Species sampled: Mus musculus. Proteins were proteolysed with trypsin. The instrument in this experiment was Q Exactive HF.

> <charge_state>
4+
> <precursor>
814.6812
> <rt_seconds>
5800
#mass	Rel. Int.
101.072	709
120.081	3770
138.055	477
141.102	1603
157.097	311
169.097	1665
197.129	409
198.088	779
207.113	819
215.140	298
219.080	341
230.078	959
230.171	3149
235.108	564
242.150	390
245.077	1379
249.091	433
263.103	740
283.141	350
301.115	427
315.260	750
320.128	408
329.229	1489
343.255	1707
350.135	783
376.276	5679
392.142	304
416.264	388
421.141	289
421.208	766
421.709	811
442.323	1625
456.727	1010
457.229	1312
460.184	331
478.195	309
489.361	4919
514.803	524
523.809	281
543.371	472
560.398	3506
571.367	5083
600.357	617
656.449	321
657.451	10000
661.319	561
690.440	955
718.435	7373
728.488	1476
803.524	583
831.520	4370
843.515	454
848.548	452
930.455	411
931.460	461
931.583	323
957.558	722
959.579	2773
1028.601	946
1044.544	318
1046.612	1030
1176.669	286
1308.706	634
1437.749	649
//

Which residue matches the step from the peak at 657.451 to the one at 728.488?
Observed difference: 71.037. Matching residue: alanine (A). Residue mass: 71.037.

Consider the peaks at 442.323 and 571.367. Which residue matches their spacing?
Taking the difference yields 129.044, in agreement with glutamate (E), residue mass 129.043.

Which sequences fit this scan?
[TMT6plex]-IVEFLQSFDEITAM[Oxidation]TGDGVNDAPALK[TMT6plex]
Match probability: 99%

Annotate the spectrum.
Q immonium = 101.072; F immonium = 120.081; internal AP-CO = 141.102; internal GV = 157.097; internal AP = 169.097; internal IT-H2O = 197.129; internal SF-CO = 207.113; internal IT = 215.140; internal AM[Oxidation] = 219.080; internal ND = 230.078; cleaved tag = 230.171; internal SF = 235.108; internal LQ = 242.150; internal DE = 245.077; internal M[Oxidation]T = 249.091; internal FD = 263.103; internal NDA = 301.115; a1 = 315.260; internal TAM[Oxidation] = 320.128; y4(2+) = 329.229; b1 = 343.255; internal SFD = 350.135; y1 = 376.276; internal M[Oxidation]TGD = 421.141; b2 = 442.323; internal QSFD = 478.195; y2 = 489.361; a3 = 543.371; y3 = 560.398; b3 = 571.367; y4 = 657.451; a4 = 690.440; b4 = 718.435; y5 = 728.488; a5 = 803.524; b5 = 831.520; y6 = 843.515; a6 = 931.583; y7 = 957.558; b6 = 959.579; b7-H2O = 1028.601; b7 = 1046.612; b9 = 1308.706; b10 = 1437.749